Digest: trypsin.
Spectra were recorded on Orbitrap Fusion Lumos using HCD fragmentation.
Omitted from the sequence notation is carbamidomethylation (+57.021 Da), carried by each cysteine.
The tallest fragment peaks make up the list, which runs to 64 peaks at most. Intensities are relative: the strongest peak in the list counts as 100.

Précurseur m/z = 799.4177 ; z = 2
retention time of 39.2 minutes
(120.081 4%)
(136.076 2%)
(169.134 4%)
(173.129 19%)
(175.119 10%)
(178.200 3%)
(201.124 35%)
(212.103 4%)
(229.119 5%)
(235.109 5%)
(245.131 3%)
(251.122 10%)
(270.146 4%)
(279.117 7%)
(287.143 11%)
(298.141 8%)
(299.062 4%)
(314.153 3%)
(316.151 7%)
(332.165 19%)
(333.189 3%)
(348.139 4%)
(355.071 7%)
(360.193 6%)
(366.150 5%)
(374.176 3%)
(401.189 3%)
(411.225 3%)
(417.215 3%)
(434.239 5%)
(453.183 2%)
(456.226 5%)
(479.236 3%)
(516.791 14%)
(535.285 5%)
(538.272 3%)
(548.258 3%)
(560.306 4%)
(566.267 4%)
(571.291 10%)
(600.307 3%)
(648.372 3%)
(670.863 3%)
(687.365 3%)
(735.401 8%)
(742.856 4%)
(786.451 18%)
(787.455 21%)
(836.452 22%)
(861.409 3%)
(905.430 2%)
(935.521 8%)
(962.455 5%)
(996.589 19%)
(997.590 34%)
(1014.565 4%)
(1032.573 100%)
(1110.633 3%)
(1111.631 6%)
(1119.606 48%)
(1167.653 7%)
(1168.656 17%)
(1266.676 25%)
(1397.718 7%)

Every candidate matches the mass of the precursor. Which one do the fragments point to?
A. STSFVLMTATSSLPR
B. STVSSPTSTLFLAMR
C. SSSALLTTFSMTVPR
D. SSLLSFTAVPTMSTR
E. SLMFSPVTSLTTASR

Answer: E (SLMFSPVTSLTTASR). Match counts for b and y ions: 1 for A, 1 for B, 1 for C, 1 for D and 18 for E.

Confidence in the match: firm
Assignments: 1032.57 (y(10)); 1119.61 (y(11)); 201.12 (b(2)); 1266.68 (y(12)); 836.45 (y(8)); 173.13 (a(2)); 332.17 (b(3)); 516.79 (y(10)++); 175.12 (y(1)); 251.12 (int(MF-CO)); 735.40 (y(7)); 935.52 (y(9)); 1397.72 (y(13)); 279.12 (int(MF)); 535.29 (y(5)); 434.24 (y(4)); 235.11 (int(FS)); 366.15 (int(MFS)); 1014.57 (y(10)-H2O); 566.27 (b(5)); 120.08 (Imm-F); 348.14 (int(MFS-H2O)); 560.31 (y(11)++); 648.37 (y(6)); 245.13 (int(LM)); 548.26 (b(5)-H2O); 333.19 (y(3)); 538.27 (a(5)); 314.15 (b(3)-H2O); 417.22 (y(4)-NH3); 479.24 (b(4))